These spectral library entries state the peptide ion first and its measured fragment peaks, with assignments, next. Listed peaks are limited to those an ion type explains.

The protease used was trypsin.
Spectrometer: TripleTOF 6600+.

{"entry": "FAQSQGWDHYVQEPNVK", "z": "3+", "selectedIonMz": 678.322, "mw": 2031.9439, "mz": [120.080, 191.118, 200.101, 212.103, 219.111, 287.135, 347.167, 434.203, 457.279, 614.800, 672.646, 672.984, 707.846, 714.391, 791.864, 813.438, 898.924, 976.503, 1228.604, 1319.580, 1471.695, 1599.746, 1686.783, 1797.823, 1814.853, 1885.887, 2032.954], "height": [97, 60, 10, 10, 79, 6, 19, 11, 43, 10, 10, 16, 13, 22, 25, 19, 22, 25, 13, 3, 41, 16, 100, 73, 52, 64, 19], "assignment": ["F immonium", "a2", "AQ internal", "PN internal", "b2", "AQS internal", "b3", "b4", "y4", "y10++", "p-NH3+++", "p-NH3+++ iso1", "y11++", "y6", "y13-NH3++", "y7", "y15-H2O++", "y8", "y10", "b11", "y12", "y13", "y14", "y15-NH3", "y15", "y16", "p"]}
Match probability: 99%